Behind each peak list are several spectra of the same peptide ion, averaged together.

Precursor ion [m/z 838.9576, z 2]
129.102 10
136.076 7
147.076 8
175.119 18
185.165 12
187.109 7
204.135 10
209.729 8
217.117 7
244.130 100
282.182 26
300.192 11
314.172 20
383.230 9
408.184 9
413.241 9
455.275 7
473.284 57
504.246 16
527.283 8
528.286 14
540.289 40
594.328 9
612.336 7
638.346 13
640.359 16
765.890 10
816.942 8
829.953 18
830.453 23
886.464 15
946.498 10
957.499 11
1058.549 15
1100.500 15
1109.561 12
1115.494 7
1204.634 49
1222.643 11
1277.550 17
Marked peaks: [(175.119, "y1 +R"), (473.284, "y5"), (946.498, "y10"), (1109.561, "y11 +Y"), (1222.643, "y12 +L"), (455.275, "b4"), (1204.634, "b11"), (829.953, "parent-H2O²⁺"), (830.453, "parent-NH3²⁺"), (136.076, "imm(Y)")]
Match: IANRLYTSLGDAAVGR
Confidence: 90%
Alternative assignments: n/a
Mods: none | Elemental formula: C72H121N23O23 | Calculated mass: 1675.9006 Da | Bonds covered: 5 of 15 | Protein: Ribose-phosphate pyrophosphokinase (prs, P0A717) | Location: 19-34 | Species: Escherichia coli

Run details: Material from Escherichia coli was analysed. The fragmentation method was HCD.